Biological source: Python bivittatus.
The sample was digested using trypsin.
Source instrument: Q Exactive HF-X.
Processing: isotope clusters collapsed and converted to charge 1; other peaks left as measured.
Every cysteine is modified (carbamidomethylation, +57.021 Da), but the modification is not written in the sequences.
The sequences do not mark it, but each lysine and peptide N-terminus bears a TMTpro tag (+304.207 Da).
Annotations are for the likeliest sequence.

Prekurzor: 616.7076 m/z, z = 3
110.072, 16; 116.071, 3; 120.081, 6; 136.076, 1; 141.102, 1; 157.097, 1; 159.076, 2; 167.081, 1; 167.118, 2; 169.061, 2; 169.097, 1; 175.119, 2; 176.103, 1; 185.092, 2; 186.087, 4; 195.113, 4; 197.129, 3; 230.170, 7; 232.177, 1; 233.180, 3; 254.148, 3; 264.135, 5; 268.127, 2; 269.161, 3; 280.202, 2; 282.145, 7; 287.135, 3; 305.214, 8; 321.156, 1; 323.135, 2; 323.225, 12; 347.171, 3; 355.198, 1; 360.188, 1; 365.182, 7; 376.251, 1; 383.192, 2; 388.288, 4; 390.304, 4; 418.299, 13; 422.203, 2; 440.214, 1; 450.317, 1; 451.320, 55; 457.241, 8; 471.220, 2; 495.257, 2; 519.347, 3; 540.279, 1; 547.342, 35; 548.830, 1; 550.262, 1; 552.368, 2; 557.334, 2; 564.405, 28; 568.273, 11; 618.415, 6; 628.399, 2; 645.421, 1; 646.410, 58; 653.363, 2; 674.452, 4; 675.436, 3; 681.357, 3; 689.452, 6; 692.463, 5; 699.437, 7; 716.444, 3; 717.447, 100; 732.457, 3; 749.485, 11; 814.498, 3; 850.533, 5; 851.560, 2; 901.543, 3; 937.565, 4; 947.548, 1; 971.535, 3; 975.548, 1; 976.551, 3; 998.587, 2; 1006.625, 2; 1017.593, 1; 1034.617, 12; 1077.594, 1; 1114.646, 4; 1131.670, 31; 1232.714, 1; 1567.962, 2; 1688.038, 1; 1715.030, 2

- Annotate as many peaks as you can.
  {"451.320": "y1 +K", "564.405": "y2 +L", "692.463": "y3 +Q", "749.485": "y4 +G", "850.533": "y5 +T", "937.565": "y6 +S", "1034.617": "y7 +P", "1131.670": "y8 +P", "418.299": "b1 +L", "547.342": "b2 +E", "646.410": "b3 +V", "717.447": "b4 +A", "814.498": "b5 +P", "998.587": "b7 +PS", "674.452": "y3-H2O", "675.436": "y3-NH3", "732.457": "y4-NH3", "1017.593": "y7-NH3", "1114.646": "y8-NH3", "557.334": "y8-H2O²⁺", "628.399": "b3-H2O", "699.437": "b4-H2O", "390.304": "a1", "519.347": "a2", "618.415": "a3", "689.452": "a4", "141.102": "internal-AP-CO", "157.097": "internal-PS-CO", "159.076": "internal-TG", "167.081": "internal-PS-H2O", "167.118": "internal-PP-CO", "169.097": "internal-AP", "185.092": "internal-PS", "186.087": "internal-GQ", "195.113": "internal-PP", "264.135": "internal-PPS-H2O", "282.145": "internal-PPS", "287.135": "internal-TGQ", "383.192": "internal-PPST", "440.214": "internal-PPSTG", "471.220": "internal-PSTGQ", "568.273": "internal-PPSTGQ", "305.214": "cleaved tag"}

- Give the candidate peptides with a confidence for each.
  LEVAPPSTGQLK
Estimated confidence: secure, 99%